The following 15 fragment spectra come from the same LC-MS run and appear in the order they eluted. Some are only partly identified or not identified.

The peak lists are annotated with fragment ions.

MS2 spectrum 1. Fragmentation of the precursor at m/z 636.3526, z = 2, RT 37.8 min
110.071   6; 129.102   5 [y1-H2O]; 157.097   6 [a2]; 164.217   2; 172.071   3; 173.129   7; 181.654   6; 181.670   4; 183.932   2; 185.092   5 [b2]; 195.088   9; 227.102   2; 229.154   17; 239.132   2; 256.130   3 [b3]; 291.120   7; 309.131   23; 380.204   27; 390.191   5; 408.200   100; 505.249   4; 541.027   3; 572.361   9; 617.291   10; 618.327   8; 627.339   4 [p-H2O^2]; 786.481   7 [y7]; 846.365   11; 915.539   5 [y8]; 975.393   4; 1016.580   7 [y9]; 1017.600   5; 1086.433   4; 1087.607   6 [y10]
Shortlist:
- SPATEGNLNLKK (90%)
Neutral mass: 1270.691 Da

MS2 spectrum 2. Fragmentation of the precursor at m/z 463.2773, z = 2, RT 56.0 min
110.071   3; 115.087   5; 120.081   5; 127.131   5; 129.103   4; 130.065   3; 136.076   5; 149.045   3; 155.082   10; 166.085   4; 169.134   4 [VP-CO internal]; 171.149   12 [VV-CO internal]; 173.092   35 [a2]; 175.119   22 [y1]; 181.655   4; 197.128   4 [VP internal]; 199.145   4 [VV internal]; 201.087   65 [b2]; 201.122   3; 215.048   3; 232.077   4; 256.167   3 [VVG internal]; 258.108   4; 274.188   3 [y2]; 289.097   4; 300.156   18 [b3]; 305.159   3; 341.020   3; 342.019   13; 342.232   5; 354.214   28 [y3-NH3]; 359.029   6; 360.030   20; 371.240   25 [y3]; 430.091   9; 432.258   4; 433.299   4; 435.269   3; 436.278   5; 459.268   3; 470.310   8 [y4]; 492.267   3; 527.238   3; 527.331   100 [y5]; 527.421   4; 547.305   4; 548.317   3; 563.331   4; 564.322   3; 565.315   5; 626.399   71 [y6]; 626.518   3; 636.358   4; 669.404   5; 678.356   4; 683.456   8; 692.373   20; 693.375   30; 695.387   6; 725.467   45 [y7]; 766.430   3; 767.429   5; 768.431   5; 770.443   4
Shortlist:
- AEVVGVPVR (99%)
Neutral mass: 924.540 Da

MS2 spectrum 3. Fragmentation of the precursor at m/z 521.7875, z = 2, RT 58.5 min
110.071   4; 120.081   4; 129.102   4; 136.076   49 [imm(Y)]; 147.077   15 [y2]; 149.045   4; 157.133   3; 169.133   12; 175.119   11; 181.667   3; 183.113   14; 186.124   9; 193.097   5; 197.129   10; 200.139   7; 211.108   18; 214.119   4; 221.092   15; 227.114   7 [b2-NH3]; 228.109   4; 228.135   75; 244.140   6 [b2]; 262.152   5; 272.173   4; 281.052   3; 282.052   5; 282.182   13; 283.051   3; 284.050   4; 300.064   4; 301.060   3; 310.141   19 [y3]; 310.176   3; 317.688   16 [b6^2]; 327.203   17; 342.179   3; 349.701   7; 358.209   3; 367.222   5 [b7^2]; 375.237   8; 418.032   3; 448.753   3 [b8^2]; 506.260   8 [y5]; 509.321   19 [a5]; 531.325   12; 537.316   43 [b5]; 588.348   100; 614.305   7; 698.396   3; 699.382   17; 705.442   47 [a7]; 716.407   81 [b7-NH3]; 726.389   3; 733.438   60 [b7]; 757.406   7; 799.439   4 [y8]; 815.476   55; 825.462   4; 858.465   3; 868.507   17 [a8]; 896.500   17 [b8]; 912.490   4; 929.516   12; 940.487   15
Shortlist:
- SRPPVPVYGA (99%)
Neutral mass: 1041.560 Da
Probably co-isolated: LNVQGGVLSR, 2+, precursor 521.80. Ions: y1 175.119, b2 228.135, y2 262.152, b3 327.203, y3 375.237, y5 531.325, y6 588.348, y8 815.476, y9 929.516

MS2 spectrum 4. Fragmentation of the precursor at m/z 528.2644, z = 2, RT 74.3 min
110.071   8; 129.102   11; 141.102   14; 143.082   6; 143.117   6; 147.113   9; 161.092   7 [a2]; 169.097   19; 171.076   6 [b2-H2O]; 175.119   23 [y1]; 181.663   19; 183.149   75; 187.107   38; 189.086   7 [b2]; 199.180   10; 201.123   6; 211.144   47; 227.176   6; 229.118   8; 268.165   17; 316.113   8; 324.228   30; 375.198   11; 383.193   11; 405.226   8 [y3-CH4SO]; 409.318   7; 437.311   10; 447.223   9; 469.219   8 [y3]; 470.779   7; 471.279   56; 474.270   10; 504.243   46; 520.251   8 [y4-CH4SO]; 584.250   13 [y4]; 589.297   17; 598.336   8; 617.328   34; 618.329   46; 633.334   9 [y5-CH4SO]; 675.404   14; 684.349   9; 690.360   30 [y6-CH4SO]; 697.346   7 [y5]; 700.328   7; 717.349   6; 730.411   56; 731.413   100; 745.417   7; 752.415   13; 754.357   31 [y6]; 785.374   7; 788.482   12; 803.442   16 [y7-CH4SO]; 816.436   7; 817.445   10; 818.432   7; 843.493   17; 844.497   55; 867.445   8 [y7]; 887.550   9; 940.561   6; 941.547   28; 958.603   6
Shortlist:
- STLGLDFM(+15.99)R (90%)
Neutral mass: 1054.514 Da
Probably co-isolated: IPILIGGGGEK, 2+, precursor 527.32. Ions: y1 147.113, b2 211.144, b3 324.228, b4 437.311, y5 447.223, y6 504.243, y7 617.328, y8 730.411, y9 843.493

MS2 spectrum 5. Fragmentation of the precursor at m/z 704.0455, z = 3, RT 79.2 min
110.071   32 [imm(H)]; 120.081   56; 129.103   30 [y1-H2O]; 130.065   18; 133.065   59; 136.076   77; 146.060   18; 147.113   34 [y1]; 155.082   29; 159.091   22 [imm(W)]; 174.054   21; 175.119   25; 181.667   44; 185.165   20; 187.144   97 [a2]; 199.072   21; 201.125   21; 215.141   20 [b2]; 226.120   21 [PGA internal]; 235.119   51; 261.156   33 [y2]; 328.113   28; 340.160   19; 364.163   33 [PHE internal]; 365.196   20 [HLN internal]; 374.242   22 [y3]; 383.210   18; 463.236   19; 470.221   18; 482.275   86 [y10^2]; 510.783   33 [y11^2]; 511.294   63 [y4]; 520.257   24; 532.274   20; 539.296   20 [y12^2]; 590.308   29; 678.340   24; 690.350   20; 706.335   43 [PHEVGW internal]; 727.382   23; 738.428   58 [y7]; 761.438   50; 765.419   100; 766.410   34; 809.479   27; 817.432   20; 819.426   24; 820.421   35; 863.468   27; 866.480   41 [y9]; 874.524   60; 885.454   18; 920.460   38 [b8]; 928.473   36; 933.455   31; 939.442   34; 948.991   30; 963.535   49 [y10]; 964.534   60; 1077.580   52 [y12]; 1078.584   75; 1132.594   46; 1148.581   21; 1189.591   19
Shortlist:
- TIPHEVGWIGGPGAGAVHLNK (99%)
Neutral mass: 2109.115 Da

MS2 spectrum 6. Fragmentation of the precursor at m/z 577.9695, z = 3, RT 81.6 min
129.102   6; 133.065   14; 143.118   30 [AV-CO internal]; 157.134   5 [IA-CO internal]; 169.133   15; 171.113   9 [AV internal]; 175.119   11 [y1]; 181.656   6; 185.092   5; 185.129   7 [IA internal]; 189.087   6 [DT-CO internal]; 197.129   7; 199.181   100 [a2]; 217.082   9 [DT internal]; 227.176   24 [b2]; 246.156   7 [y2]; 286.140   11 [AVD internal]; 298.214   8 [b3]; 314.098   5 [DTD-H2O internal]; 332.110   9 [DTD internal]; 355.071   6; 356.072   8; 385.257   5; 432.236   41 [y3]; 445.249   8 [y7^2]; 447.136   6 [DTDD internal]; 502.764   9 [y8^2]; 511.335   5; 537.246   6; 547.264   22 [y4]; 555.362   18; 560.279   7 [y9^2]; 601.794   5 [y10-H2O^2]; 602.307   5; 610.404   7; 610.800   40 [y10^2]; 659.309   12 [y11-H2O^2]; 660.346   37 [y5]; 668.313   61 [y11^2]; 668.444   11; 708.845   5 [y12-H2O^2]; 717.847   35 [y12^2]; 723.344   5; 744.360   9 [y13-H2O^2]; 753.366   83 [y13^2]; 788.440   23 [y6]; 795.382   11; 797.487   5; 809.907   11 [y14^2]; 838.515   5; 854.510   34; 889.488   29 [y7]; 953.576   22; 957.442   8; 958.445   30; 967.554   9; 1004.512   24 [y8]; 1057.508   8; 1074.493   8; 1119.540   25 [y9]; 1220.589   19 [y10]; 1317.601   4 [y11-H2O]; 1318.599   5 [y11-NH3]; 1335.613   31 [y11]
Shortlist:
- IIAVDTDDTKLDWAR (99%)
Neutral mass: 1730.887 Da
Probably co-isolated: TTVGEIGILPR, 2+, precursor 578.34. Ions: y3 385.257, y5 555.362, y6 668.444, y7 797.487, y8 854.510, y9 953.576

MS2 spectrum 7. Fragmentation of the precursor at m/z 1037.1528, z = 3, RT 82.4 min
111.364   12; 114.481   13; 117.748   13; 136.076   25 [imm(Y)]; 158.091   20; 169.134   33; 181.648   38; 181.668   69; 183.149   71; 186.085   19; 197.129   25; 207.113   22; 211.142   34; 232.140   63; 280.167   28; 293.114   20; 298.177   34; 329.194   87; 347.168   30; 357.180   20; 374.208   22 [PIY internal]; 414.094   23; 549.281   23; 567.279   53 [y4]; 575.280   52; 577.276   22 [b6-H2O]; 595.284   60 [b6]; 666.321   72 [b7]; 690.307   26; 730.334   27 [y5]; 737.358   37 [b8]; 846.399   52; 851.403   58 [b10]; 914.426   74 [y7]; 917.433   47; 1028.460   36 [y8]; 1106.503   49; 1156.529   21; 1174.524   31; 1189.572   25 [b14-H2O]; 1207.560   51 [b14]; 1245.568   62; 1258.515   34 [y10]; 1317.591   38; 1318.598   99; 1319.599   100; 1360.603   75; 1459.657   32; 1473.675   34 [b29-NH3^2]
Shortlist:
- GSELHAAAGGPTSAPIYASIDDNPSYEQYK (90%)
Neutral mass: 3108.437 Da
Probably co-isolated: VSNADLLDAEQAGVDVEDGR, 2+, precursor 1036.99. Ions: y2 232.140, y3 347.168, y5 575.280, y6 690.307, y8 846.399, y9 917.433, y12 1245.568, y13 1360.603

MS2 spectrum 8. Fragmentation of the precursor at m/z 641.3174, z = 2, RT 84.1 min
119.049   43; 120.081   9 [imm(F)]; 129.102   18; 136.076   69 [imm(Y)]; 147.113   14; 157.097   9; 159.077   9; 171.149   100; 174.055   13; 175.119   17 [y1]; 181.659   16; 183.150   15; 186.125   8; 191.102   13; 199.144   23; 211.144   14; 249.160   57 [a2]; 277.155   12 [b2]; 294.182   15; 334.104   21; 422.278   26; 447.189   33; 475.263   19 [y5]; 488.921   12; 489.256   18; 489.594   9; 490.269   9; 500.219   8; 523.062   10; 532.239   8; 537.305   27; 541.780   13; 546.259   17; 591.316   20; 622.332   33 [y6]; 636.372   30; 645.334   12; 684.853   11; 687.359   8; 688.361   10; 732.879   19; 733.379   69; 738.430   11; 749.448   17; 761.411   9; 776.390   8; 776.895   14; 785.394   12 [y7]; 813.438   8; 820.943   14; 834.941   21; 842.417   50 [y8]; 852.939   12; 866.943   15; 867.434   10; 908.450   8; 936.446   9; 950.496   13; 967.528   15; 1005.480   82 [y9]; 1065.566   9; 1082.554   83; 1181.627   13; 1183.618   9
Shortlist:
- YLYGYFGGSVR (99%)
Neutral mass: 1280.620 Da

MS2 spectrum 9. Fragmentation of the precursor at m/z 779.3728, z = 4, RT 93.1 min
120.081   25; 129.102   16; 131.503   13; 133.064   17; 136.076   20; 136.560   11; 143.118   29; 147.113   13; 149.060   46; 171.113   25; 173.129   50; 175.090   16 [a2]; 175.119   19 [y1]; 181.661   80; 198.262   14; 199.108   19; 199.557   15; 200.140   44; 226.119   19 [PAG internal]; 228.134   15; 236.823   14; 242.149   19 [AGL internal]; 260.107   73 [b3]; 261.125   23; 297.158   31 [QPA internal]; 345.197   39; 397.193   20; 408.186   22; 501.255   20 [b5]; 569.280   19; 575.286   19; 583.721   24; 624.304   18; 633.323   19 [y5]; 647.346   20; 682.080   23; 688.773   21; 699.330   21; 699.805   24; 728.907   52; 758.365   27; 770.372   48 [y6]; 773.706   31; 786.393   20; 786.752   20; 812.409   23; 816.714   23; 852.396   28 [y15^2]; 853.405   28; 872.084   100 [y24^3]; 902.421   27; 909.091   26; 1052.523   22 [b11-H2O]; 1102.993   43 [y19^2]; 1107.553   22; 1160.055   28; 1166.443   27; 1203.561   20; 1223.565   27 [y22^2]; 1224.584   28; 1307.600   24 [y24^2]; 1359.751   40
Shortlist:
- MAGLQPAGAIC(+57.02)EIVSQKDEGSMAHTDELR (90%)
Neutral mass: 3113.462 Da

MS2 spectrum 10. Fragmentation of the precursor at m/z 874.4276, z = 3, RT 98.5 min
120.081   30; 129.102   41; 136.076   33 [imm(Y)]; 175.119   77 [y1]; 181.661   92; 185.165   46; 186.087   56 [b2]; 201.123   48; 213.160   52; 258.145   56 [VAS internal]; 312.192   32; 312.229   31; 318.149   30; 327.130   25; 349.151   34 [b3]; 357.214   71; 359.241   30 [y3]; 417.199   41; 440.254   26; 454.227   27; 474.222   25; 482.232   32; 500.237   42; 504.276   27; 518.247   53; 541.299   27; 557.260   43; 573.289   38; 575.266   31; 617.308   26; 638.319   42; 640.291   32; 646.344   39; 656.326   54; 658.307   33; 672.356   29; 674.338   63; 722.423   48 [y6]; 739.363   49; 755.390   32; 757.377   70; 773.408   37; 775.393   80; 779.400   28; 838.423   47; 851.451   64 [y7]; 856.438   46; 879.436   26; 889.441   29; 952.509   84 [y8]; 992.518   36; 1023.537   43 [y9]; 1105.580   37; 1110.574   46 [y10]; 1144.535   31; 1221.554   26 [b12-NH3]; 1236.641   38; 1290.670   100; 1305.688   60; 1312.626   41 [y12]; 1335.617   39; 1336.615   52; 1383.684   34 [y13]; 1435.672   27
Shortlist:
- GQYLGYTEVAGVASDSATETYVALR (90%)
Neutral mass: 2620.261 Da

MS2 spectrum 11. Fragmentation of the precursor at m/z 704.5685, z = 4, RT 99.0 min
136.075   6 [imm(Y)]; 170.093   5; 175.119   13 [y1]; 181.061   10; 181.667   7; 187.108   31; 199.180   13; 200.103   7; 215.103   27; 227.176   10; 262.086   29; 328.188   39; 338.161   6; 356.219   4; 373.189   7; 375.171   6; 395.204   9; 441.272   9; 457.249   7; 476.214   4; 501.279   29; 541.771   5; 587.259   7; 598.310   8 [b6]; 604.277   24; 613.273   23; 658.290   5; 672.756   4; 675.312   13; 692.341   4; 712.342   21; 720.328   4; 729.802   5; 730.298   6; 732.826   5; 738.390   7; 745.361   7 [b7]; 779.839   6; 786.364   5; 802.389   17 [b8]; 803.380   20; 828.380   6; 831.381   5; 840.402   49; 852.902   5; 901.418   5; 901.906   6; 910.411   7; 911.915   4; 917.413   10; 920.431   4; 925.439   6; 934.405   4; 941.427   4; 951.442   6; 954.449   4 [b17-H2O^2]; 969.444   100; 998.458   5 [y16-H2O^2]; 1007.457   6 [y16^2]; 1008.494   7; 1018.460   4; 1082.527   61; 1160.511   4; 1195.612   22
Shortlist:
- NVGVLDM(+15.99)GWEKYM(+15.99)VAAEYDGDQHR (45%)
Neutral mass: 2814.245 Da

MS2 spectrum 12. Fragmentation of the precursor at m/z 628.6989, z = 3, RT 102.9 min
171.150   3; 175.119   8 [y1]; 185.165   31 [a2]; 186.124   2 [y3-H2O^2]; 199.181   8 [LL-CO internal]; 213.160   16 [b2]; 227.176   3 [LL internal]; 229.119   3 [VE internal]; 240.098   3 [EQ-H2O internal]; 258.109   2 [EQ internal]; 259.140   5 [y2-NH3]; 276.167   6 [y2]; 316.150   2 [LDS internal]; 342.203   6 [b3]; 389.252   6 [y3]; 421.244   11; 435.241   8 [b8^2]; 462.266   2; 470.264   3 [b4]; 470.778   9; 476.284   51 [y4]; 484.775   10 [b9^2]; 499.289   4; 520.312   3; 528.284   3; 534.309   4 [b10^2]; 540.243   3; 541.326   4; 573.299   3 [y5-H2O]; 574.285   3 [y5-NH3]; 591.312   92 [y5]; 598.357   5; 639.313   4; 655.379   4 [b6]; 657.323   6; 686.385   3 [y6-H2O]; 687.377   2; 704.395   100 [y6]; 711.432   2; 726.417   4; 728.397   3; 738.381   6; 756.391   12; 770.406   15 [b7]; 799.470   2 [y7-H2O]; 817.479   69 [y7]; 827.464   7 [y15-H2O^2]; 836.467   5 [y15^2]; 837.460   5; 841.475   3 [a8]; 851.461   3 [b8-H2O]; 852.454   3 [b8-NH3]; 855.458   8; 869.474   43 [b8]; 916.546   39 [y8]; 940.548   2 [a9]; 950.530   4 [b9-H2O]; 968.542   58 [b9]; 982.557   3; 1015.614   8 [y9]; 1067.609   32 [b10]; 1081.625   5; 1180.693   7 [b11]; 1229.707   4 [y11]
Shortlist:
- LVEQGKDVVVLLDSITR (99%)
Neutral mass: 1883.075 Da

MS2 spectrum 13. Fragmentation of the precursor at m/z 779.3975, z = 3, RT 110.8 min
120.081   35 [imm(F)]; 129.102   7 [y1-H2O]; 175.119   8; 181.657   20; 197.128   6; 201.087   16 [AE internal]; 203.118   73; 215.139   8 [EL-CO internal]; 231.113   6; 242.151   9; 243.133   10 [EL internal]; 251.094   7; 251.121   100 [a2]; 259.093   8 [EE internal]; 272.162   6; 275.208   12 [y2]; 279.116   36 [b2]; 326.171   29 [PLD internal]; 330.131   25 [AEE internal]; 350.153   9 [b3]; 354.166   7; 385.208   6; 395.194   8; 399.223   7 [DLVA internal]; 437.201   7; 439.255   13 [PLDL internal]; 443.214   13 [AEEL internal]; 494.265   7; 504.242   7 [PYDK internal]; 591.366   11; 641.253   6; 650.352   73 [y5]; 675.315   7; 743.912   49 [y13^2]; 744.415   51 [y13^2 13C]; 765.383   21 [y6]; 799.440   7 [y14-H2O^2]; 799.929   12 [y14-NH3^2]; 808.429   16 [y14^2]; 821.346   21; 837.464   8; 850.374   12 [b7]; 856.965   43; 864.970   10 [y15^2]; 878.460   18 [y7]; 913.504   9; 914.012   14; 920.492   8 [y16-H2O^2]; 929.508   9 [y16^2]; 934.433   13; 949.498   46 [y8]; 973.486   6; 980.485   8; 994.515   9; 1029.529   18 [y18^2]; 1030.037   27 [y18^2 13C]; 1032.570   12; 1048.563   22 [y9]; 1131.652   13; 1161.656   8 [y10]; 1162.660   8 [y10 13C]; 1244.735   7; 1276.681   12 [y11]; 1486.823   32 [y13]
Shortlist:
- FMAEELEPLDLVALDPYDKK (99%)
Neutral mass: 2335.171 Da

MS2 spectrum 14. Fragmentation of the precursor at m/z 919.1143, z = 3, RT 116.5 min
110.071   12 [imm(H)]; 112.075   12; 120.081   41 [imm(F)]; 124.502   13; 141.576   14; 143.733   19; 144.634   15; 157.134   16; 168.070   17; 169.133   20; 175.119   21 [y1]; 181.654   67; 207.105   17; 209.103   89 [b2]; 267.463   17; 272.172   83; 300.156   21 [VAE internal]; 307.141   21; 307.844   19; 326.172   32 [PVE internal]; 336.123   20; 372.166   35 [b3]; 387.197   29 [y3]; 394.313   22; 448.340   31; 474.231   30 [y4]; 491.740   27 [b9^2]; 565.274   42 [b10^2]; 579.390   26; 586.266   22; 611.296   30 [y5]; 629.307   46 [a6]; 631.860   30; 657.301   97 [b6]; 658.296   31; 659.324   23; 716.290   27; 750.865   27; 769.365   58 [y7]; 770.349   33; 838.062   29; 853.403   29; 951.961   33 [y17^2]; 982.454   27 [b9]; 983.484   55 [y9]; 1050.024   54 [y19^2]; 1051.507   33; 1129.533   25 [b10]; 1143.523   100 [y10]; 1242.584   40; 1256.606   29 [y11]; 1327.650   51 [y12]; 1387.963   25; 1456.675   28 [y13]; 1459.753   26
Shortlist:
- AHYDGLPVEFVAEAIC(+57.02)TLGTHSPDR (99%)
Neutral mass: 2754.321 Da

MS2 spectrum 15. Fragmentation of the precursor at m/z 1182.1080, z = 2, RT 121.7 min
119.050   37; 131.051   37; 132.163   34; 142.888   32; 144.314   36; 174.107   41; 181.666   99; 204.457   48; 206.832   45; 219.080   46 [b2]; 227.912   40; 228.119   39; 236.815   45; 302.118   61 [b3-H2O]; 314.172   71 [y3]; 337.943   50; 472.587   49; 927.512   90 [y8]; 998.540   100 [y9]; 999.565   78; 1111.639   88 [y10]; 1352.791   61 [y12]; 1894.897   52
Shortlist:
- M(+15.99)ATITDSFQQLLAGTLWRPPT (90%)
Neutral mass: 2362.201 Da

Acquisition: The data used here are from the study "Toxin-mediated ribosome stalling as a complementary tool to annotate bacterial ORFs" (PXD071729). The biological material was derived from Mycobacterium tuberculosis H37Rv. Peptides were produced with trypsin as the protease. Mass spectrometer: Orbitrap Eclipse.